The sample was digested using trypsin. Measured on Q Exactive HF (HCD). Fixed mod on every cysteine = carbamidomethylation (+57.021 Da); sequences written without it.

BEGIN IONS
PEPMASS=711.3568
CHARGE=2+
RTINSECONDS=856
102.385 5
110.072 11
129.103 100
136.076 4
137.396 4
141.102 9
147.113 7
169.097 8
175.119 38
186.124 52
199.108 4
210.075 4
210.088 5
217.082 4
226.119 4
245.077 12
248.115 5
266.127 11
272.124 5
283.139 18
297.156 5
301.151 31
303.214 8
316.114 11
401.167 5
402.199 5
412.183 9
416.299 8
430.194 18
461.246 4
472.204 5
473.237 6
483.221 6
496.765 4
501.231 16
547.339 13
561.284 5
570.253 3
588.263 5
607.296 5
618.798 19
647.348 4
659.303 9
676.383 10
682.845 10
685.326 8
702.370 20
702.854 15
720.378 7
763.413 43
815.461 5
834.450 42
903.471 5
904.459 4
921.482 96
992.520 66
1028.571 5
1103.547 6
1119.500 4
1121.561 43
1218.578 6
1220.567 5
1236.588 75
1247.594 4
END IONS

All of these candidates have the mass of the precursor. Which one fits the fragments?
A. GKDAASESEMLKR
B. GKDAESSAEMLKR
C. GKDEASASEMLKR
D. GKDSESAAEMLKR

(C)
Matches (b and y ions) = 16 for A, 19 for B, 24 for C and 14 for D.

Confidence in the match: 0.99
Annotated peaks: 921.482 (y8), 1236.588 (y11), 992.520 (y9), 186.124 (b2), 1121.561 (y10), 763.413 (y6), 834.450 (y7), 175.119 (y1), 301.151 (b3), 618.798 (y11^2+), 283.139 (b3-H2O), 430.194 (b4), 501.231 (b5), 547.339 (y4), 245.077 (int DE), 316.114 (int DEA), 676.383 (y5), 682.845 (y12^2+), 659.303 (b7), 412.183 (b4-H2O), 169.097 (b2-NH3), 303.214 (y2), 416.299 (y3), 1103.547 (y10-H2O), 1218.578 (y11-H2O), 473.237 (a5), 483.221 (b5-H2O), 588.263 (b6), 561.284 (y10^2+), 903.471 (y8-H2O), 402.199 (a4), 496.765 (y9^2+), 461.246 (y8^2+), 904.459 (y8-NH3), 1119.500 (b11), 217.082 (int SE), 1247.594 (b12), 570.253 (b6-H2O)
Apparently also in the isolation window: GAHQNVIPASTGAAK, 2+, precursor 711.38. Ions: 147.113 (y1), 266.127 (b3), 607.296 (b6), 720.378 (b7), 815.461 (y9), 1028.571 (y11)